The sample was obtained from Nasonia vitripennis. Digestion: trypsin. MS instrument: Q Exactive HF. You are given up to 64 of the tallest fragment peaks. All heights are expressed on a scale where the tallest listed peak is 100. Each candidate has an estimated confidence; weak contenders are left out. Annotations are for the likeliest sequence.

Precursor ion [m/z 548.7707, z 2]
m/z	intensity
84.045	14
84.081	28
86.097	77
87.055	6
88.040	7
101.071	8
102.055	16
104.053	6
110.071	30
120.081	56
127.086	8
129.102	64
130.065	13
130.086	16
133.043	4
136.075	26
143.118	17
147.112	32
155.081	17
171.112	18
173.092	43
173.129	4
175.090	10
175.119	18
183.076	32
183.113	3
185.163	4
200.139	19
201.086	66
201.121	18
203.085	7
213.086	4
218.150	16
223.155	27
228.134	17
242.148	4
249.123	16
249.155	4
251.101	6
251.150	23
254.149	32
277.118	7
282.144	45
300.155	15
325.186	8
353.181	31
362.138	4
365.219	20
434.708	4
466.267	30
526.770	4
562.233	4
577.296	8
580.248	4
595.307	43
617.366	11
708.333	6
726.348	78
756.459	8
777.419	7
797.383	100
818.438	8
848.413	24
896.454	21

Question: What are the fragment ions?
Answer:
147.11	y_1 +K
218.15	y_2 +A
365.22	y_3 +F
466.27	y_4 +T
595.31	y_5 +E
726.35	y_6 +M
797.38	y_7 +A
896.45	y_8 +V
201.09	b_2 +EA
300.16	b_3 +V
129.10	y_1-H2O
130.09	y_1-NH3
200.14	y_2-H2O
201.12	y_2-NH3
577.30	y_5-H2O
708.33	y_6-H2O
183.08	b_2-H2O
282.14	b_3-H2O
353.18	b_4-H2O
102.06	a_1
173.09	a_2
143.12	internal-AV-CO
171.11	internal-AV
175.09	internal-AM-CO
203.09	internal-AM
242.15	internal-AVA
249.12	internal-TF
362.14	internal-MET
84.05	Imm-E-H2O
84.08	Imm-K-NH3
104.05	Imm-M
120.08	Imm-F

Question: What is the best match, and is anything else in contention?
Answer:
1) EAVAMETFAK 0.99